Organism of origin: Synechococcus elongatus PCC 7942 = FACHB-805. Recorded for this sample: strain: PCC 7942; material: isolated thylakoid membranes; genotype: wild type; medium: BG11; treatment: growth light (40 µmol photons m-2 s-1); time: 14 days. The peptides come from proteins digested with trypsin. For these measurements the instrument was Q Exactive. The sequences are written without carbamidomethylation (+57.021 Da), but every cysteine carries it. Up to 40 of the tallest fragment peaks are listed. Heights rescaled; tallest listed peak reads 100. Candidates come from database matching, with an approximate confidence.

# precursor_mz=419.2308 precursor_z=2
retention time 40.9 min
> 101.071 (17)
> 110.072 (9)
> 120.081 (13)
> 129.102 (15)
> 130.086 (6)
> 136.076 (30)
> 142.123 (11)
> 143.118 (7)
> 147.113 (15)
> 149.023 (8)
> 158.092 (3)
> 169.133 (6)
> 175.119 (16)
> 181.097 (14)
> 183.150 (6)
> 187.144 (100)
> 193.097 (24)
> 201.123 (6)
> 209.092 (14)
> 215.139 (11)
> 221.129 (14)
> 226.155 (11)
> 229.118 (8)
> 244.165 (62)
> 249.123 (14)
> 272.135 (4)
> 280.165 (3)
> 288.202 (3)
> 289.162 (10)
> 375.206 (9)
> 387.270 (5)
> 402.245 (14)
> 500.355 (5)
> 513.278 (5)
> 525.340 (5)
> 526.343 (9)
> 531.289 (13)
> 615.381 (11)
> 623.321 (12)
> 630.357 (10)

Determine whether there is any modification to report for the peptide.
No, none to report.

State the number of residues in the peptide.
7 residues long.

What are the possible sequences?
TITFMPK (confidence 95%)

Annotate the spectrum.
mz,ion
120.081,F immonium
129.102,y1-H2O
130.086,y1-NH3
147.113,y1
187.144,a2
215.139,b2
221.129,int(TF-CO)
226.155,y2-H2O
244.165,y2
249.123,int(TF)
375.206,y3
623.321,y5

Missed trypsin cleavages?
No missed cleavages.

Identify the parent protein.
Glutamine synthetase (Synpcc7942_2156, Q31L83), residues 255 to 261 (not unique: other genes encoding it, 2).

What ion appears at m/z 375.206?
The ion y3 gives the peak at m/z 375.206; it corresponds to the last 3 residues (MPK), charge 1+.

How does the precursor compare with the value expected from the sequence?
Error +0.5 ppm vs. calculated m/z 419.2306.